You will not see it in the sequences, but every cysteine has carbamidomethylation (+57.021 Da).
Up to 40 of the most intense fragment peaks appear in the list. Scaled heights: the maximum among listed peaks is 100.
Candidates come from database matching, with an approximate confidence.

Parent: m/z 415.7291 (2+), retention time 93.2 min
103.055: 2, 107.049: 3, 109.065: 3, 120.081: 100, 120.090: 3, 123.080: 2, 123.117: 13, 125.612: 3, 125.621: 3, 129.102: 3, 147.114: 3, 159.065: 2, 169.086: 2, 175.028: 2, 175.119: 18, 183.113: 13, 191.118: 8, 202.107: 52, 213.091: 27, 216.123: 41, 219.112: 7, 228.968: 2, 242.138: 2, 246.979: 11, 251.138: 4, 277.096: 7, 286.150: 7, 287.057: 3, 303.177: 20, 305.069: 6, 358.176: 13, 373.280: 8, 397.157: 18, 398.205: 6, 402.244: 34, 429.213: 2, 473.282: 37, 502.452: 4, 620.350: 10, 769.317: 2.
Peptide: [Gln->pyro-Glu]-QVFAVQR (0.99)
Calculated monoisotopic mass: 829.4446 Da; Mass error: -1.2 ppm; Cleavages seen: 5 of 6; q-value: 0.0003; Source protein: Neutrophil elastase (ELANE, P08246); Species: Homo sapiens; Neutral mass: 829.444 Da; Residues the ladder does not order: Q1-V2
Marked peaks:
  120.081 F immonium
  175.119 y1
  183.113 a2
  191.118 FA-CO internal
  219.112 FA internal
  286.150 y2-NH3
  303.177 y2
  358.176 b3
  402.244 y3
  429.213 b4
  473.282 y4
  620.350 y5

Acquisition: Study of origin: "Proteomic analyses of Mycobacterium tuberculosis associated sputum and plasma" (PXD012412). Organisms in this study: Mycobacterium tuberculosis and Homo sapiens. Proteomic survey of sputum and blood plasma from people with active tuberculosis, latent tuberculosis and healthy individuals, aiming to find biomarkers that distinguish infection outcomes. The sample: extract: FASP tryptic digest. Protease for the digest: trypsin. Data were collected with HCD fragmentation on Q Exactive.